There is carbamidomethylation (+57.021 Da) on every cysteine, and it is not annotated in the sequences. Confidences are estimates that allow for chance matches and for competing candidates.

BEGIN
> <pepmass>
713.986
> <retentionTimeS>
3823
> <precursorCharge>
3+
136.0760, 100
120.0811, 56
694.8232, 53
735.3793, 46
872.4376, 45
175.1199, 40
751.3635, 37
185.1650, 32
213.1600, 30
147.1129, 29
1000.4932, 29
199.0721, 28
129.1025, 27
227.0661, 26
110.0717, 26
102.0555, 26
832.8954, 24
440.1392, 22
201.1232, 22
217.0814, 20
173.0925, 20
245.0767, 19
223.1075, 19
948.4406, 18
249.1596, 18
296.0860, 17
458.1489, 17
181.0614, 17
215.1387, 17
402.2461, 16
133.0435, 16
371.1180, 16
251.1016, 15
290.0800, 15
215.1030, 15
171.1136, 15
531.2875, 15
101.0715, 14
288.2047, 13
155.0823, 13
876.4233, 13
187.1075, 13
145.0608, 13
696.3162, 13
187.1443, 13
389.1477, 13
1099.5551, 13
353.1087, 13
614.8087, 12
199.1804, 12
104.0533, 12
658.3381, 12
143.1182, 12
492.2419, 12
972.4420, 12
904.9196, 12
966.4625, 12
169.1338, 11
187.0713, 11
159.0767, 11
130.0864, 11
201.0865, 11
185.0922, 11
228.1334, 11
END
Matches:
#1 EDSGSYLCEVQHGFEVQR: 0.99
Elemental formula: C90H134N26O33S
Matched intensity: 60%
Backbone bonds with an ion: 13 of 17
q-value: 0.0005
Measured neutral mass: 2138.936 Da
Assigned peaks: 101.0715: immonium Q | 102.0555: a1 | 110.0717: immonium H | 120.0811: immonium F | 133.0435: immonium C(cam) | 136.0760: immonium Y | 145.0608: int(SG) | 175.1199: y1 | 217.0814: a2 | 223.1075: int(SY-CO) | 227.0661: b2-H2O | 228.1334: int(VQ) | 245.0767: b2 | 251.1016: int(SY) | 290.0800: int(CE) | 371.1180: b4-H2O | 389.1477: int(CEV) | 402.2461: y3 | 458.1489: b5-H2O | 492.2419: y8-NH3²⁺ | 531.2875: y4 | 614.8087: y10²⁺ | 694.8232: y11²⁺ | 735.3793: y6 | 751.3635: y12²⁺ | 832.8954: y13²⁺ | 872.4376: y7 | 904.9196: y15²⁺ | 948.4406: y16²⁺ | 1000.4932: y8 | 1099.5551: y9

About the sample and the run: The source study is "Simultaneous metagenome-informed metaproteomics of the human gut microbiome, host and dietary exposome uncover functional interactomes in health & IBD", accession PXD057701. Organisms in this study: Homo sapiens and Mus musculus. The proteins had been digested by trypsin. MS2 fragmentation method: HCD.